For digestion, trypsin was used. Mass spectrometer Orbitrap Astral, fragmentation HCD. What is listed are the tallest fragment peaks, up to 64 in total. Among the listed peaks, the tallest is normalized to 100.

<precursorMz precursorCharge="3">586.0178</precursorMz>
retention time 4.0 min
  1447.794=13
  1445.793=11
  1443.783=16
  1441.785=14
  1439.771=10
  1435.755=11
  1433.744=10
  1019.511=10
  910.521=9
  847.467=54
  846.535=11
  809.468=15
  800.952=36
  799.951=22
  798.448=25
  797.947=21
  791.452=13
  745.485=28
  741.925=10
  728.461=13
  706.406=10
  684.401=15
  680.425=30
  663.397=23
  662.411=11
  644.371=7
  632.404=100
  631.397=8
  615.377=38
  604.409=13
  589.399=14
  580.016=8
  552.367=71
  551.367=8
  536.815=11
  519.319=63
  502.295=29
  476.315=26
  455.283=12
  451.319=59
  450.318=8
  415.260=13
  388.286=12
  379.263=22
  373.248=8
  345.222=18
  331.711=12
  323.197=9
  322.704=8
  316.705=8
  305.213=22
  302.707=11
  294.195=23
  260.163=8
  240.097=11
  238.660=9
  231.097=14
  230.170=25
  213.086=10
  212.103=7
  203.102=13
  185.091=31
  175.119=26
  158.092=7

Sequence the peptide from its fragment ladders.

For precursor m/z 586.0178 and charge 3+: neutral mass 1755.032 Da.

Reading the y ions from the C-terminus, with water plus a proton (19.018) as the start:
y1 451.319: +432.301 = K(+304.21)
y2 552.367: +101.048 = T
y3 680.425: +128.058 = Q
y4 809.468: +129.043 = E
y5 910.521: +101.053 = T
Mass difference, last y ion to MH+: 845.52 = an unread stretch

For the b series, read from the N-terminus and start from a proton (1.007):
b2 519.319: +518.312 = possibly D + V, after taking off the terminal +304.21
b3 632.404: +113.085 = L/I
b4 745.485: +113.081 = L/I
b5 846.535: +101.050 = T

So far the sequence reads [518.312]LLTTEQTK(+304.21), with masses in place of the unread parts. Any L could be I.

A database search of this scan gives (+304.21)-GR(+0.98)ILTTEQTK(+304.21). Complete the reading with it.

The gap of 518.312 is (+304.21)-GR(+0.98), calculated 518.314.
Its calculated mass is 1755.039 Da, and the precursor gives 1755.032.

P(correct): 85%
Assigned peaks:
| m/z | ion |
|---|---|
| 185.091 | int. TT-H2O |
| 203.102 | int. TT |
| 213.086 | int. TE-H2O |
| 231.097 | int. TE |
| 260.163 | b2++ |
| 305.213 | intact tag |
| 316.705 | b3++ |
| 331.711 | y3-H2O++ |
| 373.248 | b4++ |
| 415.260 | b5-NH3++ |
| 451.319 | y1 |
| 502.295 | b2-NH3 |
| 519.319 | b2 |
| 552.367 | y2 |
| 580.016 | prec-H2O+++ |
| 604.409 | a3 |
| 615.377 | b3-NH3 |
| 632.404 | b3 |
| 644.371 | b9-H2O++ |
| 662.411 | y3-H2O |
| 663.397 | y3-NH3 |
| 680.425 | y3 |
| 728.461 | b4-NH3 |
| 745.485 | b4 |
| 791.452 | y4-H2O |
| 809.468 | y4 |
| 846.535 | b5 |
| 910.521 | y5 |